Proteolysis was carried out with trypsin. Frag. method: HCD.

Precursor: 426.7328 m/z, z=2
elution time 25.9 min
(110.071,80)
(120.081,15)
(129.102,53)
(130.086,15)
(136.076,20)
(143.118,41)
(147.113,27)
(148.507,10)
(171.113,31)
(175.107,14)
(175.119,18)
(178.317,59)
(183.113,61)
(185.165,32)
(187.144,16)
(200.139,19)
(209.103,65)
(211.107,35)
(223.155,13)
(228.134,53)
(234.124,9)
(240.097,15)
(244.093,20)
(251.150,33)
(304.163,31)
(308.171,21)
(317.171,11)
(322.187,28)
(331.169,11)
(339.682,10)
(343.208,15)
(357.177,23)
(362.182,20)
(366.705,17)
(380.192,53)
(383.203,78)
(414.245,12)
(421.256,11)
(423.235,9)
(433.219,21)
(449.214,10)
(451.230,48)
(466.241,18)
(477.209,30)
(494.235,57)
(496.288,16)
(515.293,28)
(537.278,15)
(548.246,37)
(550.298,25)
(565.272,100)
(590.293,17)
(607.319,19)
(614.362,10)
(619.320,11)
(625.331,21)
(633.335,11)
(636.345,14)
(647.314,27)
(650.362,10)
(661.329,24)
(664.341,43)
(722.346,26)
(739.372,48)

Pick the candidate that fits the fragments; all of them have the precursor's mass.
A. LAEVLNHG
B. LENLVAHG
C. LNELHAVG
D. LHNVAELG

LNELHAVG, option C.

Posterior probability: 0.99
Peak labels: 175.11 is y2, 383.20 is y4, 496.29 is y5, 625.33 is y6, 739.37 is y7, 228.13 is b2, 357.18 is b3, 607.32 is b5, 304.16 is b5^2+, 339.68 is b6^2+, 722.35 is y7-NH3, 211.11 is b2-NH3, 590.29 is b5-NH3, 661.33 is b6-NH3, 331.17 is b6-NH3^2+, 200.14 is a2, 308.17 is internal HAV, 322.19 is internal LHA, 362.18 is internal ELH-H2O, 380.19 is internal ELH, 421.26 is internal LHAV, 451.23 is internal ELHA, 494.24 is internal NELH, 110.07 is immonium H